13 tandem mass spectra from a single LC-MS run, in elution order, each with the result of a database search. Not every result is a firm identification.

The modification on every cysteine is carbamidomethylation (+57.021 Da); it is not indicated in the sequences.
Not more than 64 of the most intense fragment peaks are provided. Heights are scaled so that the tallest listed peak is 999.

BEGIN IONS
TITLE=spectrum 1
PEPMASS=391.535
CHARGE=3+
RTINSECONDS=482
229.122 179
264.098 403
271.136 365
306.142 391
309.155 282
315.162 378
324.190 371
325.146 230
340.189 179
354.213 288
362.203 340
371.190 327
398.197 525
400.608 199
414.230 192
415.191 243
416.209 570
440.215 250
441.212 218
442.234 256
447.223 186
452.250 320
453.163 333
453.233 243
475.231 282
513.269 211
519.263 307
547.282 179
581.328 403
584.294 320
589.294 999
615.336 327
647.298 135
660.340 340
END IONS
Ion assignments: 447.22 [y4], 589.29 [y6 +AA], 660.34 [y7 +A], 416.21 [b4], 513.27 [b5 +P], 584.29 [b6 +A], 315.16 [y3-H2O], 398.20 [b4-H2O]
First choice: TKGEPAAANDAK (0.90)
Modified residues: none | Elemental formula: C48H81N15O19 | Theoretical neutral mass: 1171.5833 Da

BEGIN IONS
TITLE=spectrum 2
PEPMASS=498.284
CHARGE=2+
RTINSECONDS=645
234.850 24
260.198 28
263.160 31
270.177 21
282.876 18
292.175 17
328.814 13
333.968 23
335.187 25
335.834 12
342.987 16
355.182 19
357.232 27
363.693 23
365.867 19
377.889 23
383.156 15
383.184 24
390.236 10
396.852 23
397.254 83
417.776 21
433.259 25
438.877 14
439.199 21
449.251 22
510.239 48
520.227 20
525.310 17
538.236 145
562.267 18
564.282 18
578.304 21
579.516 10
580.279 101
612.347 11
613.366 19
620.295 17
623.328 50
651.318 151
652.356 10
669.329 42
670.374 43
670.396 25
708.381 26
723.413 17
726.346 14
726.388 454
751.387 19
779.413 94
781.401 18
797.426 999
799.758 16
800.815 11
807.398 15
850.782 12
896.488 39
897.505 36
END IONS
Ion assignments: 260.20 [y2 +LK], 397.25 [y3 +H], 525.31 [y5 +GA], 263.16 [y5++], 612.35 [y6 +S], 335.19 [y7++ +G], 726.39 [y8 +G], 363.69 [y8++], 797.43 [y9 +A], 896.49 [y10 +V], 270.18 [b3 +VVA], 708.38 [y8-H2O], 355.18 [y8-NH3++], 779.41 [y9-H2O]
First choice: VVAGGSGAHLK (0.99)
Modified residues: none | Elemental formula: C43H74N14O13 | Theoretical neutral mass: 994.5560 Da

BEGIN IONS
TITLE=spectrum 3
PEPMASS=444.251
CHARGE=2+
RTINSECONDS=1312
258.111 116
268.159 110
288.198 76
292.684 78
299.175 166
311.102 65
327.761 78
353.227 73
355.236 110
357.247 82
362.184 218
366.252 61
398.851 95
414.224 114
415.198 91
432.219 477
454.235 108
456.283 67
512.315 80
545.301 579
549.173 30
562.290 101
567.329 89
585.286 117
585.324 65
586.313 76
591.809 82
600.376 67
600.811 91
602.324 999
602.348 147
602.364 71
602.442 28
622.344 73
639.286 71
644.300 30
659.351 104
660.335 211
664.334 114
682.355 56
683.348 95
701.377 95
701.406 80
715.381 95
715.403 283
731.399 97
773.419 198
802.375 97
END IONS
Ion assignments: 432.22 [y4], 545.30 [y5 +L], 602.32 [y6 +G], 715.40 [y7 +L], 456.28 [b5], 415.20 [y4-NH3], 355.24 [LGLA internal]
First choice: ATLGLAGER (0.99)
Modified residues: none | Elemental formula: C37H66N12O13 | Theoretical neutral mass: 886.4872 Da

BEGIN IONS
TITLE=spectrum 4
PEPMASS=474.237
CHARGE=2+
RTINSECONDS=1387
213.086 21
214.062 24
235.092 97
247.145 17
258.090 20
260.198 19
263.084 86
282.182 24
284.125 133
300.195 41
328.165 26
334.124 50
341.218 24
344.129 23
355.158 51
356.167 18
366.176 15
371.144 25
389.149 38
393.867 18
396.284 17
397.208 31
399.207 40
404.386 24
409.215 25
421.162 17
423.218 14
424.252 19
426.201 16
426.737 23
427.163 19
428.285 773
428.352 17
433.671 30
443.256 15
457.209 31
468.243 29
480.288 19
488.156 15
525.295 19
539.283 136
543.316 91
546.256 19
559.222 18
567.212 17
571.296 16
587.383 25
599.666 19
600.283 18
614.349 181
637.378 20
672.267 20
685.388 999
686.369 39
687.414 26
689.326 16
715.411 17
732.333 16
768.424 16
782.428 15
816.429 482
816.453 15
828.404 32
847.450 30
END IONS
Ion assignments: 260.20 [y2 +LK], 428.29 [y4 +PA], 543.32 [y5 +D], 614.35 [y6 +A], 685.39 [y7 +A], 816.43 [y8 +M], 263.08 [b2 +MM], 334.12 [b3 +A], 525.30 [y5-H2O], 235.09 [a2], 213.09 [DP internal], 282.18 [PAL internal], 284.13 [ADP internal], 389.15 [MAAD internal], 397.21 [DPAL internal]
First choice: MMAADPALK (0.99)
Modified residues: none | Elemental formula: C40H70N10O12S2 | Theoretical neutral mass: 946.4616 Da

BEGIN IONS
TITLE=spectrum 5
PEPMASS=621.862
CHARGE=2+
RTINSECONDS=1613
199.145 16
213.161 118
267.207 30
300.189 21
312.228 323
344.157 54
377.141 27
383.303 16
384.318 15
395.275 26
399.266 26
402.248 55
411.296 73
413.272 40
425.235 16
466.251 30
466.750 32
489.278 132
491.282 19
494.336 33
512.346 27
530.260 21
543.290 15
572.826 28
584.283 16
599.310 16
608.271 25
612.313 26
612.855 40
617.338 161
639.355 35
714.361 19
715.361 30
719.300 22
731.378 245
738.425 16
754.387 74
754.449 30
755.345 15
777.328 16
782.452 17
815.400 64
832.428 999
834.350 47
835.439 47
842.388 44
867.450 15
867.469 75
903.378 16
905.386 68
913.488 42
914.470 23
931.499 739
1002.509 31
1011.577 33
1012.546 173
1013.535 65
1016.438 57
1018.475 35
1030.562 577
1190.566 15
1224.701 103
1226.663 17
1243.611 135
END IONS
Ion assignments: 402.25 [y4], 489.28 [y5 +S], 617.34 [y6 +Q], 731.38 [y7 +N], 832.43 [y8 +T], 931.50 [y9 +V], 466.25 [y9++], 1030.56 [y10 +V], 213.16 [b2 +VL], 312.23 [b3 +V], 411.30 [b4 +V], 512.35 [b5 +T], 754.45 [b7 +NQ], 1011.58 [b10 +SGI], 714.36 [y7-NH3], 815.40 [y8-NH3], 913.49 [y9-H2O], 914.47 [y9-NH3], 1012.55 [y10-H2O], 1013.54 [y10-NH3], 494.34 [b5-H2O], 383.30 [a4], 612.86 [parent-H2O++], 199.15 [VV internal], 300.19 [VVT internal], 344.16 [TNQ internal], 466.75 [y9++ iso1]
First choice: VLVVTNQSGIGR (0.99)
Modified residues: none | Elemental formula: C53H95N17O17 | Theoretical neutral mass: 1241.7092 Da
Apparently also in the isolation window: LLIAGGGDNCVR/2 at m/z 622.82, with 777.33 [y7], 834.35 [y8], 905.39 [y9], 1018.48 [y10]

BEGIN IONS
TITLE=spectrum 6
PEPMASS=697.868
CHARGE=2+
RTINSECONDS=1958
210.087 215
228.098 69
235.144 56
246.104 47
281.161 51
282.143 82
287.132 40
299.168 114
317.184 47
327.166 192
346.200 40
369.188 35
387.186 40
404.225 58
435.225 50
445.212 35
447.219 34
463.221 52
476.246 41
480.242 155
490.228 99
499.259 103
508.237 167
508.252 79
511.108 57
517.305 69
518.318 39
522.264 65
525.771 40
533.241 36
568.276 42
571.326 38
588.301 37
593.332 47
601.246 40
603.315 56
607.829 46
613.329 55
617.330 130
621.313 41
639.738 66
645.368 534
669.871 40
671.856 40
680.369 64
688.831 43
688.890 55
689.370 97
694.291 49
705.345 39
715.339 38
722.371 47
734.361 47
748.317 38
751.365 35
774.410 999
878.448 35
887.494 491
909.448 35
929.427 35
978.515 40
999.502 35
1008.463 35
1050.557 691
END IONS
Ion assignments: 404.23 [y3 +QTR], 517.31 [y4 +L], 645.37 [y6 +GA], 774.41 [y7 +E], 887.49 [y8 +I], 1050.56 [y9 +Y], 508.24 [b5], 571.33 [y5-NH3], 617.33 [y11-NH3++], 228.10 [b3-H2O], 327.17 [b4-H2O], 490.23 [b5-H2O], 603.32 [b6-H2O], 480.24 [a5], 463.22 [YIEG internal]
First choice: GSTVYIEGALQTR (0.99)
Modified residues: none | Elemental formula: C60H99N17O21 | Theoretical neutral mass: 1393.7201 Da

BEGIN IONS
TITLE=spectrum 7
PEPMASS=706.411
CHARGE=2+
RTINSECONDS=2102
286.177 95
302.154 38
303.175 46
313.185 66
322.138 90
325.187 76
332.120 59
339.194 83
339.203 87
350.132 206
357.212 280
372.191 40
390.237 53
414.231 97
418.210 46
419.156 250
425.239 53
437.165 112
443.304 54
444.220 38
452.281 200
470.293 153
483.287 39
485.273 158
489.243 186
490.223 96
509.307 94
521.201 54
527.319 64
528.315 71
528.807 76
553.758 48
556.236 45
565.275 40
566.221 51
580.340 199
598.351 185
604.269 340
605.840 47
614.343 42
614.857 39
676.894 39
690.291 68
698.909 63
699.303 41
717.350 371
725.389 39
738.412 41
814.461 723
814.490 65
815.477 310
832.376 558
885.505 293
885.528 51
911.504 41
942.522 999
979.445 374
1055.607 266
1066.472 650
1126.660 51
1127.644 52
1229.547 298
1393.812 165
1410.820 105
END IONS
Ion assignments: 390.24 [y4], 814.46 [y8], 885.51 [y9 +A], 942.52 [y10 +G], 1055.61 [y11 +L], 528.32 [y11++], 1126.66 [y12 +A], 614.34 [y13++ +T], 286.18 [b3 +LAT], 357.21 [b4 +A], 470.29 [b5 +L], 527.32 [b6 +G], 598.35 [b7 +A], 605.84 [y13-NH3++], 339.20 [b4-H2O], 452.28 [b5-H2O], 509.31 [b6-H2O], 580.34 [b7-H2O], 313.19 [ALGA internal], 325.19 [GAPV internal], 425.24 [PVEV internal]
First choice: LATALGAPVEVATAK (0.99)
Modified residues: none | Elemental formula: C63H110N16O20 | Theoretical neutral mass: 1410.8082 Da

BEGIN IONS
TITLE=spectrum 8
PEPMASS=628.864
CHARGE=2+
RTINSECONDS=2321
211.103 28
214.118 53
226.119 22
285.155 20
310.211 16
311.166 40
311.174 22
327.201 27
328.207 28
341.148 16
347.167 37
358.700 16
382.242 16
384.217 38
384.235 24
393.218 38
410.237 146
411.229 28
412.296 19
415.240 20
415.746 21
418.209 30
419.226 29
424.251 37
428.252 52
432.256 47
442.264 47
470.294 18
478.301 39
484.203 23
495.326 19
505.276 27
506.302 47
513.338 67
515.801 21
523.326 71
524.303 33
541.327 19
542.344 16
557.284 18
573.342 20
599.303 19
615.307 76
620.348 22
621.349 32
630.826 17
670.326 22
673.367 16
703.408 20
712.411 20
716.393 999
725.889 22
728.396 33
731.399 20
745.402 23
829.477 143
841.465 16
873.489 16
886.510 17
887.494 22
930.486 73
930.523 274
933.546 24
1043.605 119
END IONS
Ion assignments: 716.39 [y6], 358.70 [y6++], 829.48 [y7 +L], 415.24 [y7++], 930.52 [y8 +T], 1043.61 [y9 +I], 214.12 [b2 +VN], 327.20 [b3 +I], 428.25 [b4 +T], 541.33 [b5 +L], 410.24 [b4-H2O], 523.33 [b5-H2O], 524.30 [b5-NH3], 513.34 [a5], 620.35 [parent-NH3++], 442.26 [NITL internal]
First choice: VNITLPETTLR (0.90)
Modified residues: none | Elemental formula: C55H97N15O18 | Theoretical neutral mass: 1255.7136 Da

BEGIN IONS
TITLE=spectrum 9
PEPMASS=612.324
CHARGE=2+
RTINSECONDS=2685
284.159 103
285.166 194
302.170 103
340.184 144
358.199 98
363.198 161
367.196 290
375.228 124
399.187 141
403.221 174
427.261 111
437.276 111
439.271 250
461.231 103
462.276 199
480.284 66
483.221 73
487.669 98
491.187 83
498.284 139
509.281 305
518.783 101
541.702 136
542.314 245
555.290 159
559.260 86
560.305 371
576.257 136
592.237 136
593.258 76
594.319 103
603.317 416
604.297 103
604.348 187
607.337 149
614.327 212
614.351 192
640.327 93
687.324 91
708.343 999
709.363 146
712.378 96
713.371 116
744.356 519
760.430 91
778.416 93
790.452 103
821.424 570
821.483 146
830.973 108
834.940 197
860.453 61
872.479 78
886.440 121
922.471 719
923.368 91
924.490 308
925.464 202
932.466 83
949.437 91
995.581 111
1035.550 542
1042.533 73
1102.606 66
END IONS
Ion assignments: 462.28 [y4], 708.34 [y6 +DM], 821.42 [y7 +L], 922.47 [y8 +T], 1035.55 [y9 +L], 302.17 [b3 +STL], 403.22 [b4 +T], 509.28 [y9-H2O++], 284.16 [b3-H2O], 498.28 [b5-H2O], 744.36 [b7-H2O], 603.32 [parent-H2O++]
First choice: STLTLDMMLAK (0.99)
Modified residues: none | Elemental formula: C52H94N12O17S2 | Theoretical neutral mass: 1222.6301 Da

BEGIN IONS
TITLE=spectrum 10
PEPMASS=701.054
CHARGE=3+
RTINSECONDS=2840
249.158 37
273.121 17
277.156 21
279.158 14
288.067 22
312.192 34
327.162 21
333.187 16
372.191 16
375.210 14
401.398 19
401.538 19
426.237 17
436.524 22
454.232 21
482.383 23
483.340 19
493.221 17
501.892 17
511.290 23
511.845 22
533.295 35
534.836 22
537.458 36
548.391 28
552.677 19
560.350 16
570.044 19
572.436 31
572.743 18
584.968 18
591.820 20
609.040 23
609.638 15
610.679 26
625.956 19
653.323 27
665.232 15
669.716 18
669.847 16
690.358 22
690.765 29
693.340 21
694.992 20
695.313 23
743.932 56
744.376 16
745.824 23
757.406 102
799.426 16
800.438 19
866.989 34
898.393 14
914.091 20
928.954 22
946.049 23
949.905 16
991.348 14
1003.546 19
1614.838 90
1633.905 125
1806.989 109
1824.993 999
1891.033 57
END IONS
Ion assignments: 757.41 [y14++], 1824.99 [y17 +PLT], 277.16 [b2 +YL], 1614.84 [b14], 799.43 [y15-NH3++], 1806.99 [y17-H2O], 249.16 [a2], 312.19 [PLT internal]
First choice: YLPLTPEDRVEMLGAIGVK (0.60)

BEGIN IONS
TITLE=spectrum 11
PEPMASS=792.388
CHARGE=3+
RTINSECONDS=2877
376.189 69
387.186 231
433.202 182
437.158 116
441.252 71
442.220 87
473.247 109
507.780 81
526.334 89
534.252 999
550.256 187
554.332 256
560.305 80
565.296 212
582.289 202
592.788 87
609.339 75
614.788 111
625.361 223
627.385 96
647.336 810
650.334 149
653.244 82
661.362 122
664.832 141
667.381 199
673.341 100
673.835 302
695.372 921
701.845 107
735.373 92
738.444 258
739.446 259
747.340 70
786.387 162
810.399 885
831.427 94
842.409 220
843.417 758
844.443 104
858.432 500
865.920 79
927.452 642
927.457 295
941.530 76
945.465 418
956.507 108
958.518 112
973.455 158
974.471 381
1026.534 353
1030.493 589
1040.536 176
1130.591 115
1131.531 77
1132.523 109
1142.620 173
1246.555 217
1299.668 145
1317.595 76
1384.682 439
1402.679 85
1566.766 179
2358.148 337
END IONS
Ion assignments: 433.20 [y5], 534.25 [y6 +T], 647.34 [y7 +L], 810.40 [y8 +Y], 973.46 [y9 +Y], 1030.49 [y10 +G], 1131.53 [y11 +T], 1246.56 [y12 +D], 1317.60 [y13 +A], 582.29 [b5], 695.37 [b6 +I], 858.43 [b7 +Y], 945.47 [b8 +S], 1402.68 [b13], 927.46 [b8-H2O], 1040.54 [b9-H2O], 1384.68 [b13-H2O], 667.38 [a6], 786.39 [parent-H2O+++], 387.19 [SLAD internal]
First choice: LPQDQIYSLADTGYYLTGDGGK (0.99)
Modified residues: none | Elemental formula: C106H159N25O37 | Theoretical neutral mass: 2374.1329 Da

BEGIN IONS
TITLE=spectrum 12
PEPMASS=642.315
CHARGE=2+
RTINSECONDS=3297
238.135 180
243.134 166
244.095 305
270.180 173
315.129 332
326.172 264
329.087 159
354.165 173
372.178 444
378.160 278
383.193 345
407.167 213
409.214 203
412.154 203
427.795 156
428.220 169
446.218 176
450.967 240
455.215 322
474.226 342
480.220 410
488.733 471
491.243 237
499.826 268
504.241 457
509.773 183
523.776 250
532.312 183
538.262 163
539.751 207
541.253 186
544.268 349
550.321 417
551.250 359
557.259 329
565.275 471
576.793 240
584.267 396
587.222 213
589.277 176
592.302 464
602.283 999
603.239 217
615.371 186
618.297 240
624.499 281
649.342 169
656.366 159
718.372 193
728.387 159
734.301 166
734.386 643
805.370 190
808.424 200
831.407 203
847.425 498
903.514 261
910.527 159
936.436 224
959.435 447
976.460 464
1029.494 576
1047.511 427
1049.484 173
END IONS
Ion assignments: 551.25 [y5], 243.13 [b2 +EL], 372.18 [b3 +E], 847.43 [b7], 976.46 [b8 +E], 1047.51 [b9 +A], 354.17 [b3-H2O], 455.22 [b4-H2O], 602.28 [b5-H2O], 959.44 [b8-NH3], 1029.49 [b9-H2O], 315.13 [NEA internal]
First choice: ELETFLNEAFA (0.99)
Modified residues: none | Elemental formula: C59H86N12O20 | Theoretical neutral mass: 1282.6081 Da

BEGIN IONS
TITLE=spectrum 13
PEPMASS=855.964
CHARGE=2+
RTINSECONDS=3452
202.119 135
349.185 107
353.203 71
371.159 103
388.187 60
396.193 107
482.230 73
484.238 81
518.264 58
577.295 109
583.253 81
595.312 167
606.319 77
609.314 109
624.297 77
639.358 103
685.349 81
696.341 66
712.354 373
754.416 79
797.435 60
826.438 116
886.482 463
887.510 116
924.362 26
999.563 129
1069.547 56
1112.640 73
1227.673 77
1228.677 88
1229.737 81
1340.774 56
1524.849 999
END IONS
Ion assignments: 886.48 [y9], 999.56 [y10 +L], 1112.64 [y11 +I], 1227.67 [y12 +D], 1340.77 [y13 +L], 1524.85 [y15 +PS], 371.16 [b4], 484.24 [b5 +L], 712.35 [b7 +DI], 754.42 [y15-NH3++], 1228.68 [y12 iso1]
First choice: DAPSLDILPALQAMGAK (0.90)
Modified residues: none | Elemental formula: C75H127N19O24S | Theoretical neutral mass: 1709.9022 Da

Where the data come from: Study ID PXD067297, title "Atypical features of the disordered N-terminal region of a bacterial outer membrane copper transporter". Material from Caulobacter vibrioides NA1000 was analysed. Sample conditions: strain: NA1000; medium: PYE. The digesting enzyme was trypsin. Instrument used: timsTOF Pro.